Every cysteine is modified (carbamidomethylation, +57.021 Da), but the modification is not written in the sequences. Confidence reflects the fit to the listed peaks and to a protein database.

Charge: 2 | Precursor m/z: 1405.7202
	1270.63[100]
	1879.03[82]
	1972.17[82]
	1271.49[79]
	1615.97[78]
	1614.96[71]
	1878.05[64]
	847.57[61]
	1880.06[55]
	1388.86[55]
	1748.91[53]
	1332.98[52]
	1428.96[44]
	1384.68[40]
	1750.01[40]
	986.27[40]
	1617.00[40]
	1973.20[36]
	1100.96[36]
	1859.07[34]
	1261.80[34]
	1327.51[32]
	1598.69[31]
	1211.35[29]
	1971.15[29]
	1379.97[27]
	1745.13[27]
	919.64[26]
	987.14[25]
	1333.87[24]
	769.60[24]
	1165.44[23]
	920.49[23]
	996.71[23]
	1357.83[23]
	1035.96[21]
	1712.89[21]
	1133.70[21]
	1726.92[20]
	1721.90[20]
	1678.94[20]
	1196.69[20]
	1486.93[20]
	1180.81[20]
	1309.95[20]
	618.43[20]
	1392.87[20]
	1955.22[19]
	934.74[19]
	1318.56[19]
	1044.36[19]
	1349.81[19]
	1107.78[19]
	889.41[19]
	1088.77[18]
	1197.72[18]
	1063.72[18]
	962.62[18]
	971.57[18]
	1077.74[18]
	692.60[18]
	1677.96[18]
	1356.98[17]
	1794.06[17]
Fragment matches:
| m/z | ion |
|---|---|
| 1270.63 | y_22++ |
| 1879.03 | b_17+ isotope |
| 1615.97 | y_14+ isotope |
| 1614.96 | y_14+ |
| 1878.05 | b_17+ |
| 1388.86 | y_12+ |
| 1748.91 | b_16+ |
| 1332.98 | b_24++ |
| 1750.01 | b_16+ isotope |
| 986.27 | y_17++ |
| 1971.15 | y_17+ |
| 1133.70 | y_10+ |
| 1726.92 | y_15-NH3+ |
| 1678.94 | b_15+ isotope |
| 1196.69 | b_11+ |
| 618.43 | y_5+ |
| 1197.72 | b_11+ isotope |
| 1677.96 | b_15+ |
Proposed peptide: TGLPNELDLNEPERVAESVELMNLK, probability 0.90
Molecular formula: C120H200N32O43S
Monoisotopic mass: 2809.4168 Da
Precursor mass error: +3.2 ppm
Explained intensity: 38%
Backbone bonds with an ion: 9 of 24
Species: Staphylococcus aureus
Observed mass: 2809.426 Da
Residues whose order the peaks leave open: T1-L3, P4-D8, L9-E11, P12-E13, R14-V15, S18-E20, L21-L24

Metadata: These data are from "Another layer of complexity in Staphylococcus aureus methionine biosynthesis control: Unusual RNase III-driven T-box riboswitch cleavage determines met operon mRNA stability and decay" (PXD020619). Sample organism: Staphylococcus aureus subsp. aureus str. Newman. Sample details: strain: Newman; material: cells; medium: chemically defined medium without methionine; treatment: methionine addition after methionine deprivation; dose: 10 mM methionine; time: 240 min after methionine addition; method: Orbitrap Elite, label-free. The peptides result from digestion with trypsin. Peptides were fragmented with CID. Low-resolution MS/MS; allow 0.5 m/z on fragment masses.